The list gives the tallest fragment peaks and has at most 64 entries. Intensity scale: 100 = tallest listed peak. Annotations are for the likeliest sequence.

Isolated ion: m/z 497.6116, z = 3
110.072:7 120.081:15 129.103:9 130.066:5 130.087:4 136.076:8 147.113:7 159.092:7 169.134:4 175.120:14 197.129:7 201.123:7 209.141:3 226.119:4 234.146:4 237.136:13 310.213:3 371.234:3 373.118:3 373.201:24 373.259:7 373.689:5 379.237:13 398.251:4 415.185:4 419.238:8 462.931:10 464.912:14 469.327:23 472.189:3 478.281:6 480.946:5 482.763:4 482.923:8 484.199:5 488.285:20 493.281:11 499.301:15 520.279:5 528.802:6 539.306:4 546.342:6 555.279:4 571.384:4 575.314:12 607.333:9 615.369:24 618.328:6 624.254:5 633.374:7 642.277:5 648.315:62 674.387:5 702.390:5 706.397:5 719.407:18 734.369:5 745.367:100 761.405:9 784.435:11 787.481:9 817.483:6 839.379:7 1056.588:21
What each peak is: y1 +R = 175.120, y3 +VV = 373.259, y4 +D = 488.285, y5 +C[Carbamidomethyl] = 648.315, y6 +P = 745.367, b2 +VH = 237.136, b5 +PVL = 546.342, b6 +S = 633.374, b6-H2O = 615.369, a2 = 209.141, PVL internal = 310.213, PC[Carbamidomethyl]D internal = 373.118, PC[Carbamidomethyl]DV internal = 472.189, immonium H = 110.072
Interpretation: VHPVLSLPC[Carbamidomethyl]DVVR
Match probability: 99%
PTMs: carbamidomethylation on C9
Molecular formula: C66H111N19O18S
Calculated mass: 1489.8075 Da
Precursor mass error: +3.7 ppm
Bonds covered: 8 of 12
Stretches of unproven order: V1-H2, P3-L5

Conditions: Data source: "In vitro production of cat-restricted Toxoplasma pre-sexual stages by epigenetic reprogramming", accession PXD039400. Organisms in this study: Homo sapiens and Toxoplasma gondii RH. The sample: strain: RH AP2XII-1 mAID / AP2XI-2 mAID; material: infected human foreskin fibroblast cells; genotype: AP2XII-1 and AP2XI-2 conditional double knockdown (auxin-inducible degron); treatment: indole-3-acetic acid (AP2 depletion); time: 48 h; medium: DMEM with 10% fetal bovine serum. Protease for the digest: trypsin. Data acquired on Q Exactive HF.